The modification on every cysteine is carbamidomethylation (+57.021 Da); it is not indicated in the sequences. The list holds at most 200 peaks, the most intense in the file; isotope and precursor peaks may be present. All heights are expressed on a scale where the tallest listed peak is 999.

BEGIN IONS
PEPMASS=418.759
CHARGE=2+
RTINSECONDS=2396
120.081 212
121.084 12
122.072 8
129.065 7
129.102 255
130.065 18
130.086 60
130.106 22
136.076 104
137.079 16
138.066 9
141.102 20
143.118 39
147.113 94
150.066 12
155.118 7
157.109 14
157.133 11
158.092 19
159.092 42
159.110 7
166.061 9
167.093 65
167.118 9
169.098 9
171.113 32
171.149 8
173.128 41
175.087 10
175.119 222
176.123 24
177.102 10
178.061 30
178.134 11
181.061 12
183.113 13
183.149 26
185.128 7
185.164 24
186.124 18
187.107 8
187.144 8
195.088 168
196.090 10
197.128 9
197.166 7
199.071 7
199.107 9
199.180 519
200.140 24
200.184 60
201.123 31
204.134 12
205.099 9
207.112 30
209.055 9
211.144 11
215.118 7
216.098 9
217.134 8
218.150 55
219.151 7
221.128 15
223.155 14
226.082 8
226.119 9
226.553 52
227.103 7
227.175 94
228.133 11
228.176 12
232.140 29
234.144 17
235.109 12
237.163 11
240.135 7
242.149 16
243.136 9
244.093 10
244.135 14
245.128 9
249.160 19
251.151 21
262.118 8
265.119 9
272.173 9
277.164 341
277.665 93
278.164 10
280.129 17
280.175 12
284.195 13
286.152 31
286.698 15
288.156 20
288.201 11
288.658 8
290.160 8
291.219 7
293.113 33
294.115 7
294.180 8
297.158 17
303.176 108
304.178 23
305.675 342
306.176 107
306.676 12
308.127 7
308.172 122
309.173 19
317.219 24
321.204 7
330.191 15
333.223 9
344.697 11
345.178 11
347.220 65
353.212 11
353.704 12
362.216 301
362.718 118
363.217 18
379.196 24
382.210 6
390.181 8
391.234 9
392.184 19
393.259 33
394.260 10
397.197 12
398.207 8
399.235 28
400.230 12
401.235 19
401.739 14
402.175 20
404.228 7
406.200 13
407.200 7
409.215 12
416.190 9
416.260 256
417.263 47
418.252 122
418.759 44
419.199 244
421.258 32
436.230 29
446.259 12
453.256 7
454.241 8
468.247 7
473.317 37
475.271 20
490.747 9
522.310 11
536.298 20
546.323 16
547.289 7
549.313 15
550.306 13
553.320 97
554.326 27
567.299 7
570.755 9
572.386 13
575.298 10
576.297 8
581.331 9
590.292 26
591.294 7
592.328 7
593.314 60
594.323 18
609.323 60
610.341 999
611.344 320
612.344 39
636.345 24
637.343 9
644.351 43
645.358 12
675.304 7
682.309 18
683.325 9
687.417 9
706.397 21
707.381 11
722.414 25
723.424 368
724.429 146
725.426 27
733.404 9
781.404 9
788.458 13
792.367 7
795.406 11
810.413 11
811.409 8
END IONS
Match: ILGHIQR
P(correct): 0.99
Not ruled out: none
Modifications: none | Chemical formula: C37H65N13O9 | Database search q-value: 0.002 | Protein match: ATP-dependent 6-phosphofructokinase (pfkA, H9UET0) | Protein's organism: Fervidobacterium pennivorans | Measured neutral mass: 835.503 Da | Cleavage: one end was not made by the enzyme | Order taken from the database: none
Peak labels: internal LG-CO at 143.12, y1-H2O at 157.11, y1-NH3 at 158.09, internal GH-CO at 167.09, internal LG at 171.11, y1 at 175.12, y1 M+1 at 176.12, internal GH at 195.09, internal GH M+1 at 196.09, a2 at 199.18, a2 M+1 at 200.18, internal HI-CO at 223.16, b2 at 227.18, internal IQ at 242.15, internal HI at 251.15, y4++ at 277.16, y4++ M+1 at 277.67, y4++ M+2 at 278.16, b3 at 284.20, y2-NH3 at 286.15, y5-NH3++ at 297.16, y2 at 303.18, y2 M+1 at 304.18, y5++ at 305.68, y5++ M+1 at 306.18, y5++ M+2 at 306.68, internal LGH at 308.17, internal LGH M+1 at 309.17, y6-NH3++ at 353.70, y6++ at 362.22, y6++ M+1 at 362.72, y6++ M+2 at 363.22, a4 at 393.26, a4 M+1 at 394.26, y3-NH3 at 399.24, y3 at 416.26, y3 M+1 at 417.26, prec++ at 418.76, b4 at 421.26, internal GHIQ at 436.23, y4-NH3 at 536.30, y4 at 553.32, y4 M+1 at 554.33, y5-NH3 at 593.31, y5-NH3 M+1 at 594.32, y5 at 610.34, y5 M+1 at 611.34, y5 M+2 at 612.34, y6-NH3 at 706.40, y6 at 723.42, y6 M+1 at 724.43, y6 M+2 at 725.43

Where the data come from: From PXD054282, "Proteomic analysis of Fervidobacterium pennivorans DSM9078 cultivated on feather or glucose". Source species: Fervidobacterium pennivorans DSM 9078. The sample: strain: DSM 9078; genome: CP003260. The protease used was trypsin. The spectra were recorded on Orbitrap Exploris 480.